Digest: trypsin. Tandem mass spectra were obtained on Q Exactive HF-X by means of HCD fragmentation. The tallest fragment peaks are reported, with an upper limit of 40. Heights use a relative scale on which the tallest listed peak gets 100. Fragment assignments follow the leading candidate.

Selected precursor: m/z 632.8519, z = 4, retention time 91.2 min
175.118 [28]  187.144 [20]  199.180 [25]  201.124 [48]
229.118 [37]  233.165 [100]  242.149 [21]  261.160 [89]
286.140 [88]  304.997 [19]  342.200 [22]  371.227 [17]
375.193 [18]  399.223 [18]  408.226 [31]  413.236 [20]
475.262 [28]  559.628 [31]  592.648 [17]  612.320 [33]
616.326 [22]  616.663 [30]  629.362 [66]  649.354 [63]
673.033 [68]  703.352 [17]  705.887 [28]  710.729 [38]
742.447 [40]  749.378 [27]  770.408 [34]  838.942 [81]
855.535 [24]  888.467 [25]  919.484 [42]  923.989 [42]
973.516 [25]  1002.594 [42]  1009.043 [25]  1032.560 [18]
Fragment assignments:
ion	m/z
y1	175.12
internal-ID-28	201.12
internal-ID	229.12
internal-AVA	242.15
b3	286.14
internal-IDL	342.20
a4	371.23
y6^2+	375.19
b4	399.22
internal-DLLA	413.24
y4	475.26
y15^3+	559.63
y16^3+	592.65
y5	612.32
y17^3+	616.33
y17^3+ iso1	616.66
y19^3+	673.03
y13^2+	705.89
y20^3+	710.73
y6	749.38
y14^2+	770.41
y15^2+	838.94
y16^2+	888.47
y8	919.48
y17^2+	923.99
y18^2+	973.52
y19^2+	1009.04
y9	1032.56
Candidate: GIDLLAVAVHEIGHAIGLHHSNVR (0.99)
Calculated monoisotopic mass: 2527.3772 Da
Share of listed intensity explained: 63%
Bond coverage: 15 of 23
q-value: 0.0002
Neutral mass: 2527.378 Da
Order taken from the database: G1-D3, I12-A15, G17-L18, S21-V23